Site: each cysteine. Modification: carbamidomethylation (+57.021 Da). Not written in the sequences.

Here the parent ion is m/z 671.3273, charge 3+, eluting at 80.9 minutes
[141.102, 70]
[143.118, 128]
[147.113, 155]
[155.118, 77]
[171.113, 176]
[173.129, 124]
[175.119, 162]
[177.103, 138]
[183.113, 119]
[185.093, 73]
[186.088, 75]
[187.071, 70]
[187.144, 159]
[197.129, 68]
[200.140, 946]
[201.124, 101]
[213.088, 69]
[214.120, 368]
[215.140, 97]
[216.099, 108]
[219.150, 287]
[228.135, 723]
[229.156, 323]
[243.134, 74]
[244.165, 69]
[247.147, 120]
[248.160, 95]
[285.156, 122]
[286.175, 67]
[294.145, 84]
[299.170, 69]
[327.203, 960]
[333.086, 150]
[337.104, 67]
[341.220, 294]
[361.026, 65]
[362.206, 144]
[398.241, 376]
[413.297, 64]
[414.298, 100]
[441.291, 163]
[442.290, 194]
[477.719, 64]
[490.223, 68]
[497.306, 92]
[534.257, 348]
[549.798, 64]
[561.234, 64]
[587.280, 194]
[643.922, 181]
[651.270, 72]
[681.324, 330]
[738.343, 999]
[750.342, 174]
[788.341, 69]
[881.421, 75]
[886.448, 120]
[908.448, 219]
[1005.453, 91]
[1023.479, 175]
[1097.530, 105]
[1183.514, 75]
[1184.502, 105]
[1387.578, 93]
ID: NIVAVGAGFCDGLGFGDNTK
ID confidence: 99%
Alternative assignments: none close
Molecular formula: C87H134N24O29S
Calculated monoisotopic mass: 2010.9469 Da
Mass error: +6.5 ppm
From protein: Glycerol-3-phosphate dehydrogenase [NAD(+)], cytoplasmic (Gpd1, P13707)
Measured neutral mass: 2010.960 Da
Residues the ladder does not order: N1-I2, G6-A7, G8-F9, G12-L13, G16-D17
Identified fragments:
y1 147.11
y2 248.16
y3 362.21
y5 534.26
y6 681.32
y7 738.34
y9 908.45
y10 1023.48
y11 1183.51
y13 1387.58
b2 228.14
b3 327.20
b4 398.24
b5 497.31
y10-H2O 1005.45
a2 200.14
int VA-CO 143.12
int VA 171.11
int GAG 186.09
int NT 216.10
int VGAG 285.16
int AVGA 299.17
int CDG 333.09

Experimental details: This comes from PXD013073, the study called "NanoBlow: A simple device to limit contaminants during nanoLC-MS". Species of origin: Mus musculus. Protease used: trypsin. Fragmentation by HCD; spectra measured on Q Exactive.